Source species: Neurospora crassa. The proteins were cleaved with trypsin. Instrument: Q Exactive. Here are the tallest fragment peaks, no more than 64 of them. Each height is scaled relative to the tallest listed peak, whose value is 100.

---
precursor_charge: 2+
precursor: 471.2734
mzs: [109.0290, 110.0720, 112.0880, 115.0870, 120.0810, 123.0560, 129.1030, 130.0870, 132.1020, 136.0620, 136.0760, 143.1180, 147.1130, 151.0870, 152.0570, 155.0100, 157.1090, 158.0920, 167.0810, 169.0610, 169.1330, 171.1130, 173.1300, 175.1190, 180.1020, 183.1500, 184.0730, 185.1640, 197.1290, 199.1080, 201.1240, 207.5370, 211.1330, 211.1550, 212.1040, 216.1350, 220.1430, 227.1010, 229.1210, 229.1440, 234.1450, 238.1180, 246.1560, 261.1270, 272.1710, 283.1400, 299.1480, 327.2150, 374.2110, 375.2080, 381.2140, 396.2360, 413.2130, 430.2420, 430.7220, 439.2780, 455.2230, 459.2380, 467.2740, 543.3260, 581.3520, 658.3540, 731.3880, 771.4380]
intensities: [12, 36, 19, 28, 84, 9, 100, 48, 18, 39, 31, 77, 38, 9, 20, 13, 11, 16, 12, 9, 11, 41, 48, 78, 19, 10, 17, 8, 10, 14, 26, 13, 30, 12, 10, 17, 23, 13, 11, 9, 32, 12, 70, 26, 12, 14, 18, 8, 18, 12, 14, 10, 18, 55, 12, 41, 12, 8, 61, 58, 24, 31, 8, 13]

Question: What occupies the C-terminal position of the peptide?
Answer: It is arginine (R).

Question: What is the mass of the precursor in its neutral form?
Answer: 940.532 Da = 2 × (m/z − 1.00728).

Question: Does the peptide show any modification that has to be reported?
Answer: No.

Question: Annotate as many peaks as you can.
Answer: 112.0880 [Imm-R-NH3] | 143.1180 [a2] | 157.1090 [y1-H2O] | 158.0920 [y1-NH3] | 171.1130 [b2] | 175.1190 [y1] | 246.1560 [y2] | 381.2140 [b4-H2O] | 413.2130 [y4-NH3] | 430.2420 [y4] | 543.3260 [y5] | 658.3540 [y6] | 771.4380 [y7]

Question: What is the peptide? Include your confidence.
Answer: {"AVIDIPSAR": "99%"}